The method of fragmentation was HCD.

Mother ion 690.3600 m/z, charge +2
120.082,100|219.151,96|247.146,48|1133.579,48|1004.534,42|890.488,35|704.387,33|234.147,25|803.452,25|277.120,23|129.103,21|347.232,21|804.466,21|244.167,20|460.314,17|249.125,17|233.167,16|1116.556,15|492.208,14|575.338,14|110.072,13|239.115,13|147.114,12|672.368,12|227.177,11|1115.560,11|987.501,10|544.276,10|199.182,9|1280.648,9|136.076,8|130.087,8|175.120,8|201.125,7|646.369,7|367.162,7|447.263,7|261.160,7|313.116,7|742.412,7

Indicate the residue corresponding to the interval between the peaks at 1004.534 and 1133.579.
The interval measures 129.045 and matches glutamate (E), residue mass 129.043.

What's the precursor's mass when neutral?
1378.705 Da, where the mass equals 2 times (m/z − 1.00728).

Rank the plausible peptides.
1. VFENSVEDILSK	99%

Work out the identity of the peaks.
imm. F at 120.082; a2 at 219.151; b2 at 247.146; y10 at 1133.579; y9 at 1004.534; y8 at 890.488; y6 at 704.387; y2 at 234.147; y7 at 803.452; int. FE at 277.120; y1-H2O at 129.103; y3 at 347.232; y4 at 460.314; int. FE-CO at 249.125; y10-NH3 at 1116.556; y5 at 575.338; y1 at 147.114; int. IL at 227.177; y10-H2O at 1115.560; y9-NH3 at 987.501; int. IL-CO at 199.182; y11 at 1280.648; y1-NH3 at 130.087; int. LS at 201.125